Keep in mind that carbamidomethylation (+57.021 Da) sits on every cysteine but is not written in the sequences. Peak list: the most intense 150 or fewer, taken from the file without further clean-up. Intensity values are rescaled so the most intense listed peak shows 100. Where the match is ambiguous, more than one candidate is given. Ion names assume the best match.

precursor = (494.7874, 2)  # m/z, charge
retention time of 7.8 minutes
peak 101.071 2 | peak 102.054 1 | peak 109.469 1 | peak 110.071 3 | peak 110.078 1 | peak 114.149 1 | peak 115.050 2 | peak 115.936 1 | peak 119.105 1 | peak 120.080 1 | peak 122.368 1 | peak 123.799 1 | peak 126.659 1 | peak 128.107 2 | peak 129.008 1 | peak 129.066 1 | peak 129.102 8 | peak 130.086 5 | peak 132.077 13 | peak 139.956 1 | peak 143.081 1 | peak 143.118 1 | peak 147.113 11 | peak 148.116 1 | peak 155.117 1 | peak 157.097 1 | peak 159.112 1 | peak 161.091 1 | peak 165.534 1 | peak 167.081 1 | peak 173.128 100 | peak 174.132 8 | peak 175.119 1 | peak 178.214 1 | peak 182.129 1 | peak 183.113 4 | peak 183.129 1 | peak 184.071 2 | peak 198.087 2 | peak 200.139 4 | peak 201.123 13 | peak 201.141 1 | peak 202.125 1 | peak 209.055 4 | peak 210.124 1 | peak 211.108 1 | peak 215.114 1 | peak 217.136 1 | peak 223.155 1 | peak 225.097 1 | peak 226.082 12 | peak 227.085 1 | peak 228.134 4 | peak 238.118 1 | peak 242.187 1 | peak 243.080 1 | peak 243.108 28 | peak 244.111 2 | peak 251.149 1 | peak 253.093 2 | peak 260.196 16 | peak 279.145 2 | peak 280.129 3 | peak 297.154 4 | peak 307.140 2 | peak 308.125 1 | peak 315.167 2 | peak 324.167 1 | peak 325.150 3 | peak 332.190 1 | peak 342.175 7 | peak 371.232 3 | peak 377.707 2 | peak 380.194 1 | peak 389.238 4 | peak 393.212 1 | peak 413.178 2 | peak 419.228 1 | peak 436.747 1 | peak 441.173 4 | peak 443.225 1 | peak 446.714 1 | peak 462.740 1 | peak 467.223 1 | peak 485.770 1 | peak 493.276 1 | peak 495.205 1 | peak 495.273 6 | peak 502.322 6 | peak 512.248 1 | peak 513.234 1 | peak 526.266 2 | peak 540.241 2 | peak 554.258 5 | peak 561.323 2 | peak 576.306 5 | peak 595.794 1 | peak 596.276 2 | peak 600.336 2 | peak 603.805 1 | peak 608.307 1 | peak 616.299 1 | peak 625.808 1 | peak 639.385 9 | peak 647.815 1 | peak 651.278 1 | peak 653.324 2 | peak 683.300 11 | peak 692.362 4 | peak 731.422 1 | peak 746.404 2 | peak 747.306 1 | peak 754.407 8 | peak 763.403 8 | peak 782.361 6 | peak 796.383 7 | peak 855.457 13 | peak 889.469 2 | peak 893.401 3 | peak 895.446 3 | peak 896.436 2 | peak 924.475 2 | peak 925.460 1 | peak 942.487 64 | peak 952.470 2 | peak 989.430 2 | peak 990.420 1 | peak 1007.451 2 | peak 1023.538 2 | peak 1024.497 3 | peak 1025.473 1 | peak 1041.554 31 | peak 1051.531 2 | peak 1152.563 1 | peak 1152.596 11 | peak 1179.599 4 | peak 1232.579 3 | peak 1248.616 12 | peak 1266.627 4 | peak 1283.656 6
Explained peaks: 147.113: y1, 260.196: y2, 389.238: y3, 502.322: y4, 731.422: y6, 600.336: b5, 129.102: y1-H2O, 130.086: y1-NH3, 242.187: y2-H2O, 371.232: y3-H2O, 101.071: Q immonium, 102.054: E immonium, 148.116: y1 M+1
Top candidate: KEQTIEIK (prob. 85%); else EKITQEIK (prob. 5%)
The evidence is split between these peptides.
Error: +0.2 ppm; Explained intensity: 10%; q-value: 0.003; Measured neutral mass: 987.560 Da; Order taken from the database: K1-E2, Q3-T4

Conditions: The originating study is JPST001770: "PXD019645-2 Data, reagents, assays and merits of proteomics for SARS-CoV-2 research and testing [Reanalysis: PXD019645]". Digestion was done with trypsin. The measurements were made on Orbitrap Fusion Lumos.